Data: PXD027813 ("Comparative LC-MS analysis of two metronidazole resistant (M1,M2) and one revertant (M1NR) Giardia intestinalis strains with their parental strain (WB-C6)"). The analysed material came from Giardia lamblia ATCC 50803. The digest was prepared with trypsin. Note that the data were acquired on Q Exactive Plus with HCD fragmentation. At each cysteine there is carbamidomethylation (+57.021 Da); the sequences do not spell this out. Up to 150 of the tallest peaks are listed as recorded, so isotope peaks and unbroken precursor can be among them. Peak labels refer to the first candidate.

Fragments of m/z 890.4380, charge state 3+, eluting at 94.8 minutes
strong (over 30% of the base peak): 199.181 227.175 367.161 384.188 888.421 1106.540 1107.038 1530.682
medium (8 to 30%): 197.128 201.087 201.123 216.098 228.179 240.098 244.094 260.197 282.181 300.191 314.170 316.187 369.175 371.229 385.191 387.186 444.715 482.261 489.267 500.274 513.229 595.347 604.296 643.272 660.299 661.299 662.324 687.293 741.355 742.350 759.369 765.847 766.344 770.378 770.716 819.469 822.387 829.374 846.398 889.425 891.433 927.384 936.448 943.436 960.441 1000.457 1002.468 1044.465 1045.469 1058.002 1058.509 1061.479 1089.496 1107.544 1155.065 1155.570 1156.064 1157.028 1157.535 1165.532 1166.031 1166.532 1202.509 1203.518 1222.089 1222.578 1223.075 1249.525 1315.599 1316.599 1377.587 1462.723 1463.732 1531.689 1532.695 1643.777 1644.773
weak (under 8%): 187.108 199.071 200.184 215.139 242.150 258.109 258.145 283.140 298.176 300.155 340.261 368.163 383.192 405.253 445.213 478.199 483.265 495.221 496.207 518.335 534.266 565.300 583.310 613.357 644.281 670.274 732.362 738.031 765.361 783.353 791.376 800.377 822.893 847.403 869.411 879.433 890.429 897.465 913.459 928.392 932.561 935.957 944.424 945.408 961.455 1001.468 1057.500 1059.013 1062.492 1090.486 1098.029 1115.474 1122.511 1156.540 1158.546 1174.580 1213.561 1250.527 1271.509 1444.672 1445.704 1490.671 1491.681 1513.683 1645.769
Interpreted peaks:
260.20,y2+
489.27,y5+
604.30,y6+
741.36,y7+
869.41,y8+
1000.46,y9+
1115.47,y10+
1202.51,y11+
1315.60,y12+
1530.68,y14+
765.85,y14++
1643.78,y15+
822.39,y15++
935.96,y17++
1057.50,y19++
1165.53,y21++
1222.09,y22++
227.18,b2+
340.26,b3+
913.46,b8+
1513.68,y14-NH3+
1156.54,y21-H2O++
1213.56,y22-NH3++
199.18,a2+
200.18,a2+ M+1
228.18,b2+ M+1
766.34,y14++ M+1
822.89,y15++ M+1
1001.47,y9+ M+1
1002.47,y9+ M+2
1058.00,y19++ M+1
1058.51,y19++ M+2
1059.01,y19++ M+3
1166.03,y21++ M+1
1166.53,y21++ M+2
1203.52,y11+ M+1
1316.60,y12+ M+1
1531.69,y14+ M+1
1532.70,y14+ M+2
1644.77,y15+ M+1
1645.77,y15+ M+2
Possible peptides: {"ILISENENLISQLSDMQHDGGDLK": 0.99}
Mods: none
Elemental formula: C112H185N31O42S
Calculated monoisotopic mass: 2668.3014 Da
Matched intensity: 32%
Bonds covered: 16 of 23
Protein's organism: Giardia intestinalis
Neutral mass: 2668.292 Da